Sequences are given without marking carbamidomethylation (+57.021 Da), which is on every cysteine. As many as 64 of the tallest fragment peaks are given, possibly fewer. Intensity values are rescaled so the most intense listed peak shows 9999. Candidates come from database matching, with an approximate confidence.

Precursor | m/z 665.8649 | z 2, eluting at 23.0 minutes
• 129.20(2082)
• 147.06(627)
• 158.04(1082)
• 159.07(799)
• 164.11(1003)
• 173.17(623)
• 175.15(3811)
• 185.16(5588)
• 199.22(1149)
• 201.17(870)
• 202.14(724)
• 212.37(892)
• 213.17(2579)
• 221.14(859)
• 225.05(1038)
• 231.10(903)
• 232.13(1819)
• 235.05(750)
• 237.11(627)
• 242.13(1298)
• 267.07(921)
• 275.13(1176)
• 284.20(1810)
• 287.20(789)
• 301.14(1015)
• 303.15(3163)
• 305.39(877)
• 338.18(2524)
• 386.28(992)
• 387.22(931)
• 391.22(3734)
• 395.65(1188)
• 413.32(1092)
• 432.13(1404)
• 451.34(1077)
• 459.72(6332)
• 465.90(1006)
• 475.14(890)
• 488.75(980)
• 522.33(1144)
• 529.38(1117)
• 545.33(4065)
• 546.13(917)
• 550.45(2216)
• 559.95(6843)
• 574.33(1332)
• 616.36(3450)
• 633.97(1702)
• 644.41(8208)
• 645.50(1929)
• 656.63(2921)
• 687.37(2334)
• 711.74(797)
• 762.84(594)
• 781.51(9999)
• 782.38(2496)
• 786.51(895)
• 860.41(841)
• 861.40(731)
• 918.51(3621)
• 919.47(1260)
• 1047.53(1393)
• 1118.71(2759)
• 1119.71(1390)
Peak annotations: 175.15 y1; 232.13 y2; 303.15 y3; 432.13 y4; 545.33 y5; 644.41 y6; 781.51 y7; 391.22 y7++; 918.51 y8; 459.72 y8++; 1047.53 y9; 1118.71 y10; 559.95 y10++; 616.36 y11++; 213.17 b2; 284.20 b3; 413.32 b4; 687.37 b6; 786.51 b7; 185.16 a2; 522.33 a5; 550.45 b5 or b10++; 645.50 y6 13C; 782.38 y7 13C; 919.47 y8 13C; 1119.71 y10 13C
Peptide call: VIAEHHVLEAGR
Reliability: 99%
Modified residues: none
Molecular formula: C58H95N19O17
Calculated monoisotopic mass: 1329.7153 Da
Matched intensity: 68%
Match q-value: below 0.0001
Protein: Transcriptional regulator, GntR family protein, putative (MSMEG_6639, A0R6R0)
Location: 193-204
Species: Mycolicibacterium smegmatis
Order not shown by the fragments: none

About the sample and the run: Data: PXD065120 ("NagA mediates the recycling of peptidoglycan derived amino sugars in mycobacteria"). The sample was prepared from Mycolicibacterium smegmatis. Recorded for this sample: material: whole cells; medium: Middlebrook 7H9; time: mid-exponential phase (OD600 0.8); genotype: nagA deletion mutant. The peptides result from digestion with trypsin. Acquired on Orbitrap Fusion. Fragment m/z values are accurate only to about 0.5.